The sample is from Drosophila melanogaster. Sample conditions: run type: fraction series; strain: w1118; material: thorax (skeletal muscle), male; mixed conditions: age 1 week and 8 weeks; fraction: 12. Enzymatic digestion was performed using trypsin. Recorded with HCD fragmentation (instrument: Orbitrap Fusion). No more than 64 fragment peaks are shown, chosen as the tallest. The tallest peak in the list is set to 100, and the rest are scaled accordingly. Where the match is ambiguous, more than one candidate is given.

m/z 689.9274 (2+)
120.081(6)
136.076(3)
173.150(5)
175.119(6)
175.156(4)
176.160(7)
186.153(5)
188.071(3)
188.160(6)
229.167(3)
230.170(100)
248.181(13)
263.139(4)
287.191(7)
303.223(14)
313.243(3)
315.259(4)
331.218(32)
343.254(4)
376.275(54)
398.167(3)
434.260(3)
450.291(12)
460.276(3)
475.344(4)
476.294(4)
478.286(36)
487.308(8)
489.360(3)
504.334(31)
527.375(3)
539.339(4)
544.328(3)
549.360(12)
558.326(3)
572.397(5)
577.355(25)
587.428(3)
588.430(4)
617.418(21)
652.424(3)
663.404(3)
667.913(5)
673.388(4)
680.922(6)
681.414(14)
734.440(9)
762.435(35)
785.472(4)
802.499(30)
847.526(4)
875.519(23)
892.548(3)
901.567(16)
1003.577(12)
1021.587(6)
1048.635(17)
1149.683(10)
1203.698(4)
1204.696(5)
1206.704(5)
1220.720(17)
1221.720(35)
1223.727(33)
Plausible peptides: {"(+229.16)-TFVNALQK(+229.16)": 0.99}
Modifications: a TMT 6/10/11-plex tag on the N-terminus and a TMT 6/10/11-plex tag on K8 | Mass error: +1.2 ppm | Share of listed intensity explained: 68% | Bond coverage: 6 of 7 | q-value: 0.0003 | From protein: Eukaryotic translation initiation factor 3 subunit E (eIF3e, O77410) | Species: Drosophila melanogaster | Order not shown by the fragments: N4-A5
Assigned peaks: {"immonium F": 120.081, "cleaved tag": 230.170, "a1": 303.223, "b1": 331.218, "y1": 376.275, "a2": 450.291, "b2-H2O": 460.276, "b2": 478.286, "y2-NH3": 487.308, "y2": 504.334, "a3": 549.360, "b3": 577.355, "y3": 617.418, "b4-H2O": 673.388, "p-H2O^2": 680.922, "p-NH3^2": 681.414, "a5": 734.440, "b5": 762.435, "y5-NH3": 785.472, "y5": 802.499, "a6": 847.526, "b6": 875.519, "y6": 901.567, "b7": 1003.577, "y7": 1048.635}